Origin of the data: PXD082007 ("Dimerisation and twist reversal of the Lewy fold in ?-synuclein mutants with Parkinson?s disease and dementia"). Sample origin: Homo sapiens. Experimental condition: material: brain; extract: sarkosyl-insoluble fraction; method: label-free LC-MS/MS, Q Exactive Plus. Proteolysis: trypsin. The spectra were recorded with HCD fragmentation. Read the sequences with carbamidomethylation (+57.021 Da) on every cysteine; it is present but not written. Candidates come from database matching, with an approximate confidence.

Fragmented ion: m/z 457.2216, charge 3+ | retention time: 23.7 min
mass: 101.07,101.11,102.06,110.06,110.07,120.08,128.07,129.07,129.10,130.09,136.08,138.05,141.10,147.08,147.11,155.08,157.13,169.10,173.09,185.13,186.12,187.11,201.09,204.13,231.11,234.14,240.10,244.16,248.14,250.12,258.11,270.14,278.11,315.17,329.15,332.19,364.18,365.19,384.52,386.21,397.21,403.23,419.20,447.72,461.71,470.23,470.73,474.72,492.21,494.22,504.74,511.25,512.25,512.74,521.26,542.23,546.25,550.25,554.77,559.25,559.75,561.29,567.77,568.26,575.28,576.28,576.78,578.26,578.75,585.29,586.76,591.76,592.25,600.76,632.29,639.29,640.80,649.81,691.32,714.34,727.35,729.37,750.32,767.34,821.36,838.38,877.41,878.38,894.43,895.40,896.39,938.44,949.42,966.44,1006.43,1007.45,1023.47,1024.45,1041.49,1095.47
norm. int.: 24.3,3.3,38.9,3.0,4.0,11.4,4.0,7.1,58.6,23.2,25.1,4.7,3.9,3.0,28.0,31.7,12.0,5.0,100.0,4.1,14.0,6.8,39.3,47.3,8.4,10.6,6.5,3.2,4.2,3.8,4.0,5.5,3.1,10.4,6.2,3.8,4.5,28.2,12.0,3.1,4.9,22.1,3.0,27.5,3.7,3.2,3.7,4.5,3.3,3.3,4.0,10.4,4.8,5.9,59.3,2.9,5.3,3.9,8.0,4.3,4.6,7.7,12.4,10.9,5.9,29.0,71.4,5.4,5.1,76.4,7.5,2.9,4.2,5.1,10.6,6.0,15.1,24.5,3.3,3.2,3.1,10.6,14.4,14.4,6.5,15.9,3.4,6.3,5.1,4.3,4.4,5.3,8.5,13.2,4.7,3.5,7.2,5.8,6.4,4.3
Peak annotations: imm. Q = 101.07; imm. K = 101.11; imm. E = 102.06; imm. F = 120.08; y1-H2O = 129.10; y1-NH3 = 130.09; imm. Y = 136.08; y1 = 147.11; a2 = 173.09; y2-H2O = 186.12; y2-NH3 = 187.11; b2 = 201.09; y2 = 204.13; int EQ-H2O = 240.10; int EQ = 258.11; y3-NH3 = 315.17; b3 = 329.15; y3 = 332.19; y4-NH3 = 386.21; y4 = 403.23; y8^2+ = 447.72; y9-NH3^2+ = 512.74; y9^2+ = 521.26; y6 = 575.28; y10-H2O^2+ = 576.28; y10-NH3^2+ = 576.78; y10^2+ = 585.29; y11-H2O^2+ = 640.80; y11^2+ = 649.81; y8-NH3 = 877.41; y8 = 894.43; b8-H2O = 949.42
Assignment: AEQFYRGDAQGK
Probability correct: 99%
Modifications: none
Elemental formula: C59H88N18O20
Calculated monoisotopic mass: 1368.6422 Da
Precursor error: +0.5 ppm
Matched intensity: 64%
Backbone bonds with an ion: 9 of 11
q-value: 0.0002
Protein match: 2-oxoglutarate dehydrogenase-like, mitochondrial (OGDHL, Q9ULD0)
Position in protein: 377-388
Species: Homo sapiens